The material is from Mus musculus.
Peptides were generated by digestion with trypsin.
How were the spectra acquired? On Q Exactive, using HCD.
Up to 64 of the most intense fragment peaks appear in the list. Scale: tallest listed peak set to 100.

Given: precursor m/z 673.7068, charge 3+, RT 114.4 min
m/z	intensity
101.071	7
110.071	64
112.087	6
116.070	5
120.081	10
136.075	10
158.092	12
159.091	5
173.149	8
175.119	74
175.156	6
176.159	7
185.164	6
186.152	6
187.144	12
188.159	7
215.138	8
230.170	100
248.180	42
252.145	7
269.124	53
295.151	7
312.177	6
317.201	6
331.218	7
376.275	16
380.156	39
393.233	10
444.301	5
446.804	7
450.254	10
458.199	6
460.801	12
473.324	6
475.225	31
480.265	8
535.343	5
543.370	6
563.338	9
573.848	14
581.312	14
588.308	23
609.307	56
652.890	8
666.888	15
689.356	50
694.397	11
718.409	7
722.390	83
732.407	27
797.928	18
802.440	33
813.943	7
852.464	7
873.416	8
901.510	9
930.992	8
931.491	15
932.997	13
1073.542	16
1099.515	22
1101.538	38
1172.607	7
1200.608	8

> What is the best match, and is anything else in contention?
  (+229.16)-YGIK(+229.16)PEWMMIHR (confidence 99%)

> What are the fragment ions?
{"immonium H": 110.071, "immonium R-NH3": 112.087, "immonium Y": 136.075, "y1-NH3": 158.092, "immonium W": 159.091, "y1": 175.119, "intact tag": 230.170, "y2-NH3": 295.151, "y2": 312.177, "b1": 393.233, "b2": 450.254, "b4^2": 460.801, "a3": 535.343, "b3": 563.338, "b6^2": 573.848, "b7^2": 666.888, "b8^2": 732.407, "b9^2": 797.928, "y11^2": 813.943, "y6": 873.416, "y8": 1099.515}

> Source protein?
Chromodomain-helicase-DNA-binding protein 4 (Chd4, Q6PDQ2), residues 608 to 619.

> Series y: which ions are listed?
y1, y2, y6, y8 and y11.

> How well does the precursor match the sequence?
With a calculated m/z of 673.7073, the error comes to -0.7 ppm.

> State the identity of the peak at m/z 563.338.
For m/z 563.338, the assignment is b3: the first 3 residues (YGI), charge 1+.